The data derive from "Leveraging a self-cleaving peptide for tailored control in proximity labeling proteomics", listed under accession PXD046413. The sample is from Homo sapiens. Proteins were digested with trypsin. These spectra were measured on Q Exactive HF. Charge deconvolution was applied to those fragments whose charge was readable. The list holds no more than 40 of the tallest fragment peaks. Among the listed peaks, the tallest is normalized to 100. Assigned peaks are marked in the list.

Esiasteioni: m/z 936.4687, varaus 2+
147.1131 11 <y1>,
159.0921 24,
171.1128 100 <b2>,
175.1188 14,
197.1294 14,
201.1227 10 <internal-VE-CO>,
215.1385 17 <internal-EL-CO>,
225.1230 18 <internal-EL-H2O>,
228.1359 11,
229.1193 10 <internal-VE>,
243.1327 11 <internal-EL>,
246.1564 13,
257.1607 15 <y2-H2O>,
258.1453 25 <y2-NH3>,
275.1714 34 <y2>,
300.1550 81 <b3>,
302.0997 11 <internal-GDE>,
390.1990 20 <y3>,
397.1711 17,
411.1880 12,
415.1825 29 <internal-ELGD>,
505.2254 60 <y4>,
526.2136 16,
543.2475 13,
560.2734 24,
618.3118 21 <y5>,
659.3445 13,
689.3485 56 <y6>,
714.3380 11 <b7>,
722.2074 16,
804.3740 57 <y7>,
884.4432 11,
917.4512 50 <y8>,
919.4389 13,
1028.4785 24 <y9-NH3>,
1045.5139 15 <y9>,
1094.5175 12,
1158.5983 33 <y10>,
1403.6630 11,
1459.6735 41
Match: AVELGDELQIDAIDDQK - 0.99
Explained intensity: 73%
Bond coverage: 12 of 16
Measured neutral mass: 1870.923 Da
Residues the ladder does not order: A1-V2, L4-E7